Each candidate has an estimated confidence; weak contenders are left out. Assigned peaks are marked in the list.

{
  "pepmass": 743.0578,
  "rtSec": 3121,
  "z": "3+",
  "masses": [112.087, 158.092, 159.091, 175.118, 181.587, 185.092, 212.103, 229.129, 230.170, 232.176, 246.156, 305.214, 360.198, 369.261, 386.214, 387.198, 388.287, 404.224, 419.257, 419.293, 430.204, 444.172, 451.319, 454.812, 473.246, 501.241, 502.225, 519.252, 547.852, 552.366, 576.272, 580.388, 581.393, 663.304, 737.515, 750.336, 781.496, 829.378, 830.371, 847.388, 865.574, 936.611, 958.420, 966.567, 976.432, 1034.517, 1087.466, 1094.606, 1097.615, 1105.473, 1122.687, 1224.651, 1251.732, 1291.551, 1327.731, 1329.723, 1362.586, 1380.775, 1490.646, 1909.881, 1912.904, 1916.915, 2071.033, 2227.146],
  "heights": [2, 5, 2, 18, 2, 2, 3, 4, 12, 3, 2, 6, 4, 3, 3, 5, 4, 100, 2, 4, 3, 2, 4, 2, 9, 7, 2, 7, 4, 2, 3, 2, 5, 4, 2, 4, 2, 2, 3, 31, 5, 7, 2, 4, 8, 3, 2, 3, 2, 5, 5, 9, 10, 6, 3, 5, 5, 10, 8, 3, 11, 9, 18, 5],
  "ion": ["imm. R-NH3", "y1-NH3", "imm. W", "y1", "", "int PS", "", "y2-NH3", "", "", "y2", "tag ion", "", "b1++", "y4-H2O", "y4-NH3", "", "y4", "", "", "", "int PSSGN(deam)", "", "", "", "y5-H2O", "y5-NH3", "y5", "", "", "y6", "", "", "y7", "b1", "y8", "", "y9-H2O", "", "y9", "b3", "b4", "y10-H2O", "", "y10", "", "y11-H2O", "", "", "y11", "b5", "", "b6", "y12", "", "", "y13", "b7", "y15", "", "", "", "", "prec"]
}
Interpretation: (tmtpro)-K(tmtpro)GAAWEEPSSGN(deam)GTAR
Confidence: almost certain
Modified residues: a TMTpro tag on the N-terminus, a TMTpro tag on K1 and deamidation on N12; Formula: C83[13C]14H153N23[15N]4O32; Theoretical neutral mass: 2226.1526 Da; Share of listed intensity explained: 68%; Bond coverage: 13 of 15; Protein match: Protein RCC2 (Rcc2, Q8BK67); Position in protein: 5-20; Measured neutral mass: 2226.152 Da

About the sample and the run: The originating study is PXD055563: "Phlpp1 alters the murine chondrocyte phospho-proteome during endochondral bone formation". Sample organism: Mus musculus. Experimental condition: material: chondrocytes; extract: total protein (unenriched); fraction: 04. Digested with trypsin. Instrument: Orbitrap Fusion Lumos.